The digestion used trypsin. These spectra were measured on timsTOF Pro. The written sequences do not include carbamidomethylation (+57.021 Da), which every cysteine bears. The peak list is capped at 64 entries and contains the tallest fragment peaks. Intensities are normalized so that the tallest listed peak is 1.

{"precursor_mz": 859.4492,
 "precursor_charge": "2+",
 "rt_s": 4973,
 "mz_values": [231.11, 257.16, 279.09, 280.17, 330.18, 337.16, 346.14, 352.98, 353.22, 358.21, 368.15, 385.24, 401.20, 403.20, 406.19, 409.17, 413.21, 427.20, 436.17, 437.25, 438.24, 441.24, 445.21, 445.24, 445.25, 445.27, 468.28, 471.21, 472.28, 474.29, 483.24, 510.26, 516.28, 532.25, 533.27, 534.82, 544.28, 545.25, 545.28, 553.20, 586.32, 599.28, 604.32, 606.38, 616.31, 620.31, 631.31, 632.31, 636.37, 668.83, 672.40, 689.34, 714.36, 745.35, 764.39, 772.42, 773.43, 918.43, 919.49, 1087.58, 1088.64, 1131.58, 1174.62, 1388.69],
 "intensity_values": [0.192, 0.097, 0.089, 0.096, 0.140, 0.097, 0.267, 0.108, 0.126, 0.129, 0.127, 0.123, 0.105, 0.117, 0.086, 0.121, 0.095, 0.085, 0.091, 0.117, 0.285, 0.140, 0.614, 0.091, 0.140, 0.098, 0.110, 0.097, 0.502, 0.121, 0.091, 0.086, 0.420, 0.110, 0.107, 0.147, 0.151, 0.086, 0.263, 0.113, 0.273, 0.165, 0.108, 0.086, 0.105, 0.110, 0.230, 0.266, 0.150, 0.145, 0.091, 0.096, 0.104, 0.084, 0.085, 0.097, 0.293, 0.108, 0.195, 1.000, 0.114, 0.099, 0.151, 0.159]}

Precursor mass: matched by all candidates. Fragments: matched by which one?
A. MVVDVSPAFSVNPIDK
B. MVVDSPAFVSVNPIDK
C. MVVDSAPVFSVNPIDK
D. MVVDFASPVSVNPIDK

Candidate A: MVVDVSPAFSVNPIDK. Matches among the b and y ions: 12 for A, 8 for B, 9 for C and 7 for D.

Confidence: 0.99
Peak identities:
ion	m/z
b2	231.11
b3	330.18
int VDVS	401.20
int SPAF	403.20
b4-H2O	427.20
b4	445.21
y4	472.28
a5	516.28
b5	544.28
y5	586.32
int PAFSVN	616.31
b6	631.31
y7	772.42
y8	919.49
y10	1087.58
y11	1174.62
y13	1388.69